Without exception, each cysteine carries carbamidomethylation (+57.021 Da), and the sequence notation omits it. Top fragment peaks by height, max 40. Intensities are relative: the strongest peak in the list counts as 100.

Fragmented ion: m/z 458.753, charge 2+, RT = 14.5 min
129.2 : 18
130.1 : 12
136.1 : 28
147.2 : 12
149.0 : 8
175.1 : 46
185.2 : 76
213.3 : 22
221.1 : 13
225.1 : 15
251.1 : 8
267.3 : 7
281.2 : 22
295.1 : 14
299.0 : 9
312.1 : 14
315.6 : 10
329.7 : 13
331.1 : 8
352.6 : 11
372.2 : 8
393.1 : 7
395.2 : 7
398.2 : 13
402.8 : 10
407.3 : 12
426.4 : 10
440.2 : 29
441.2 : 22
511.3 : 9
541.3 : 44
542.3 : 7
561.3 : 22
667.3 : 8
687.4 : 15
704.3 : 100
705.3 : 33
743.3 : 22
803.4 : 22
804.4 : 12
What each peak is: y1 at 175.1; y2 at 312.1; y3 at 440.2; y4 at 541.3; y5 at 704.3; y5 2+ at 352.6; y6 at 803.4; b2 at 213.3; y2-NH3 at 295.1; y6-H2O 2+ at 393.1; a2 at 185.2; imm Y at 136.1; y4 13C at 542.3; y5 13C at 705.3; y6 13C at 804.4
Proposed sequence: LVYTQHR
Match confidence: secure, 99%
Modifications: none
Formula: C41H65N13O11
Share of listed intensity explained: 60%
Bonds covered: 6 of 6
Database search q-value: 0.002
Source protein: WD repeat-containing protein 81 (WDR81, Q562E7)
Taxon: Homo sapiens

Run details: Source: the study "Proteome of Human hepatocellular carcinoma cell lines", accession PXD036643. The sample was obtained from Homo sapiens. Sample details: run type: fraction series; strain: HCCLM3; material: cultured cells; health: hepatocellular carcinoma; medium: DMEM with 10% fetal bovine serum; extract: whole-cell lysate tryptic peptides, high-pH reversed-phase fractionated; fraction: 4. The proteins had been digested by trypsin. Fragmentation was carried out by HCD, with Q Exactive HF as the instrument. Fragment masses are of low resolution, good to about 0.5 m/z.